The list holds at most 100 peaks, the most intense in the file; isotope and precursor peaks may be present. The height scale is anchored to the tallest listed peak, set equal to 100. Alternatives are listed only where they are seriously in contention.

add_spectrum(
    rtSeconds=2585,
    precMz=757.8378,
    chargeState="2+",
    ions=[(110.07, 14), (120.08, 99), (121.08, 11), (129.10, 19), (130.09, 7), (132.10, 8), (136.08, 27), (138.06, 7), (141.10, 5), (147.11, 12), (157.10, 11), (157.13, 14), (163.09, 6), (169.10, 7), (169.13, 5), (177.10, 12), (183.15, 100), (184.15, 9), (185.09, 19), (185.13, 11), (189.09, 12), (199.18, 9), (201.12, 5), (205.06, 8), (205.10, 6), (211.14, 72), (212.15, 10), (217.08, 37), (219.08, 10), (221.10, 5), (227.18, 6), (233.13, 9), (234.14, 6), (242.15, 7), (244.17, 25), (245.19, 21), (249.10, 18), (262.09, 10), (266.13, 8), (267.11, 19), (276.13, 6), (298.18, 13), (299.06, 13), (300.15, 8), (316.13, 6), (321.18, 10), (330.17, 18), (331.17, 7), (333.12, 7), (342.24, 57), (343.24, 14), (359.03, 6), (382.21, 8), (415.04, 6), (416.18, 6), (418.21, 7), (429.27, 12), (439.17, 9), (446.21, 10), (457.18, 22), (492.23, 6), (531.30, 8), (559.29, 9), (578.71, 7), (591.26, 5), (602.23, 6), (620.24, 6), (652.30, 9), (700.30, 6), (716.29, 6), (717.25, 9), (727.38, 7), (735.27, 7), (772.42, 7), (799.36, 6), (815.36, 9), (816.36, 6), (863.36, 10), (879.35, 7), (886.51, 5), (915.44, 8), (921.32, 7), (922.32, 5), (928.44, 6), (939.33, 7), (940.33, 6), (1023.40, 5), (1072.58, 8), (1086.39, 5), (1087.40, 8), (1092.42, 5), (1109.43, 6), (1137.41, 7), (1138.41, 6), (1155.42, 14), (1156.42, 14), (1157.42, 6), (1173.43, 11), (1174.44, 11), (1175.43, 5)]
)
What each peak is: y1 = 132.10; y2 = 245.19; y3 = 342.24; y4 = 429.27; b2 = 267.11; b3 = 457.18; b4 = 620.24; b5 = 735.27; b7 = 939.33; b8 = 1086.39; b9 = 1173.43; y2-H2O = 227.18; b2-H2O = 249.10; b3-H2O = 439.17; b4-H2O = 602.23; b7-H2O = 921.32; b9-CH4SO = 1109.43; b9-H2O = 1155.42; int(SPL) = 298.18; immonium H = 110.07; immonium F = 120.08; immonium Y = 136.08; immonium F 13C = 121.08; y3 13C = 343.24; b7-H2O 13C = 922.32; b7 13C = 940.33; b9-H2O 13C = 1156.42; b9-H2O 13C2 = 1157.42; b9 13C = 1174.44
Rank 1: EHW(kyn)YDM(ox)GFSPLL
Estimated probability: 0.90
Precursor error: +4.1 ppm
Explained intensity: 37%
Bond coverage: 9 of 11
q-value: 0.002
From protein: Rubrerythrin diiron-binding domain-containing protein (COPRO5265_1139, B5Y9K0)

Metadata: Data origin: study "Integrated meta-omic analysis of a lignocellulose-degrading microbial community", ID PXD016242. Sample details: organism: SEM1b microbial consortium (Ruminiclostridium thermocellum, Coprothermobacter proteolyticus, Methanothermobacter thermautotrophicus and others); material: cells from culture; medium: spruce cellulose medium; time: 13 h. Protease: trypsin. Instrument = Q Exactive; fragmentation = HCD.